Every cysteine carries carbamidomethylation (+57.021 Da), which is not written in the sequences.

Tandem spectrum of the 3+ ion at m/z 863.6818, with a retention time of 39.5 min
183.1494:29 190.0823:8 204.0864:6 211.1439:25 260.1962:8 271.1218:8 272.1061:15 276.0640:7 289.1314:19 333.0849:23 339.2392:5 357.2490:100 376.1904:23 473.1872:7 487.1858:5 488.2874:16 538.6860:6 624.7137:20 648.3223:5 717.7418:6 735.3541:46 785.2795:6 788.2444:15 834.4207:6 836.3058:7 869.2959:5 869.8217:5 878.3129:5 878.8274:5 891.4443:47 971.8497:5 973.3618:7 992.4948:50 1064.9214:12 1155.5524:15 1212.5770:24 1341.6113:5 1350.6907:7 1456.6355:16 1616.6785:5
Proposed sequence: GDCKGGTCHCDEGYTGVSCMPLK
Certainty: very high
Modified residues: only the fixed ones
Mass error: +0.5 ppm
Bond coverage: 16 of 22
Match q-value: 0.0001
Residues whose order the peaks leave open: G1-C3, G5-C8, L22-K23
Assigned peaks: y3 (357.2490) | y9 (992.4948) | y8 (891.4443) | y6 (735.3541) | int. PL-28 (183.1494) | int. PL (211.1439) | y11 (1212.5770) | b3 (333.0849) | b11(2+) (624.7137) | int. CK (289.1314) | y4 (488.2874) | y13 (1456.6355) | y10 (1155.5524) | y19(2+) (1064.9214) | y2 (260.1962) | b9 (973.3618) | b8 (836.3058) | int. DC (276.0640) | b13(2+) (717.7418) | y7 (834.4207) | y5 (648.3223) | b9(2+) (487.1858) | b16-18(2+) (869.2959) | y12 (1341.6113) | y14 (1616.6785) | y3-18 (339.2392) | b16(2+) (878.3129)

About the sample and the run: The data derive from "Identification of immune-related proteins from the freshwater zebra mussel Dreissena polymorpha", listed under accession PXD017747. Sample: Dreissena polymorpha. Proteolysis: trypsin. Acquisition instrument: Q Exactive HF.